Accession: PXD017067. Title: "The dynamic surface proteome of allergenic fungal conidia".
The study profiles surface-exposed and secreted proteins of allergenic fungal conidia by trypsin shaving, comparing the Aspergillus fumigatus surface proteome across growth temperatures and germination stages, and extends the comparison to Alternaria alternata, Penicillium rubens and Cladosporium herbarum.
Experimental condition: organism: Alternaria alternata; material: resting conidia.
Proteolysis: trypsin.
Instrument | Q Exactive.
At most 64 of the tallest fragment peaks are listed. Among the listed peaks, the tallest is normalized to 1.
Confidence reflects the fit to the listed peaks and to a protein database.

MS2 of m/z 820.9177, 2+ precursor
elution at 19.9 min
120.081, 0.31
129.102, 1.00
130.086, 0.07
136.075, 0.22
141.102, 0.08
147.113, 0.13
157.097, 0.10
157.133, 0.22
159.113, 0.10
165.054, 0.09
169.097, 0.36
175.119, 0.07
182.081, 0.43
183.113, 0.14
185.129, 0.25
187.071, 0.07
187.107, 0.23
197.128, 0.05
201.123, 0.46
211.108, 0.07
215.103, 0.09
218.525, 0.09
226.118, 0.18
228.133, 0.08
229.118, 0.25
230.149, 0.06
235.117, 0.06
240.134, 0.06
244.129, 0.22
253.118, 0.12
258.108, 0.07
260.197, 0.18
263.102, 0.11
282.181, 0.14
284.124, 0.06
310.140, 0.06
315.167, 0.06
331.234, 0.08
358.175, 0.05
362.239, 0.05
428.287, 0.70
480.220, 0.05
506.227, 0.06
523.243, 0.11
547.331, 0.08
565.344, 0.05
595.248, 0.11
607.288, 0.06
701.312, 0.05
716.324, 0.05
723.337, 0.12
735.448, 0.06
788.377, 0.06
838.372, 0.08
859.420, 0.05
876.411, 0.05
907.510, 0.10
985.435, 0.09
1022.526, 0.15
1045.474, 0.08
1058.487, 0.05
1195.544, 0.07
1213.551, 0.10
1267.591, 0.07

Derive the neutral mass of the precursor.
The neutral mass is 1639.821 Da, from (m/z − 1.00728) × 2.

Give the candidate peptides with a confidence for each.
EVFDKDGDVAHPAIK
Confidence in the match: almost certain

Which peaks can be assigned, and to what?
129.102 (y1-H2O), 428.287 (y4), 201.123 (a2), 120.081 (imm F), 229.118 (b2), 260.197 (y2), 1022.526 (y10), 282.181 (int(PAI)), 147.113 (y1), 1213.551 (b11), 331.234 (y3), 211.108 (b2-H2O), 130.086 (y1-NH3), 1195.544 (b11-H2O), 506.227 (int(FDKD)), 735.448 (y7), 716.324 (b6-H2O), 358.175 (b3-H2O), 565.344 (y5), 1058.487 (b10-H2O)

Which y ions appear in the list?
y1, y2, y3, y4, y5, y7 and y10.

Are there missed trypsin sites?
The count is 1, after K5.

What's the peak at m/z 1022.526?
mz=1022.526; ion=y10; description=the last 10 residues (DGDVAHPAIK), charge 1+

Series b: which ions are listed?
b2 and b11.